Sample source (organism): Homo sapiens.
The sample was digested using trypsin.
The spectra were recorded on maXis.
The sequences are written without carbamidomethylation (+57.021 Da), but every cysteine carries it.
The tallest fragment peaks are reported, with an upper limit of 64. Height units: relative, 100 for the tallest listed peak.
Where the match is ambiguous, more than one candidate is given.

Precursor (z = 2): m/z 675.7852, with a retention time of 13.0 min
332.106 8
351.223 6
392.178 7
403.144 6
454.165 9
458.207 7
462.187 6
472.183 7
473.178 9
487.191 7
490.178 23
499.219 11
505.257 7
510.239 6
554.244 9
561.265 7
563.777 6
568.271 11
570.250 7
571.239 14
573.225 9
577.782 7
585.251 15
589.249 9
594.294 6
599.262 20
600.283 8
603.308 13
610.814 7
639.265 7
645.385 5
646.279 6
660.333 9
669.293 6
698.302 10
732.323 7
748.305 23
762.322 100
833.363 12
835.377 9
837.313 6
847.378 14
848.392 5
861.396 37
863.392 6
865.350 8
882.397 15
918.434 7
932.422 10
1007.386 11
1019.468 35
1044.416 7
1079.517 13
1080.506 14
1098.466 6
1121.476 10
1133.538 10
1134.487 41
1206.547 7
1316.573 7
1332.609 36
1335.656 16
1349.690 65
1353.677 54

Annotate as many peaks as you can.
585.251 = y4 | 748.305 = y5 | 861.396 = y6 | 1019.468 = y8 | 510.239 = y8 2+ | 1134.487 = y9 | 332.106 = b3 | 490.178 = b5 | 462.187 = a5 | 403.144 = int. EDTG

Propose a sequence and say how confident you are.
  SEDTGIYYCSR [0.99]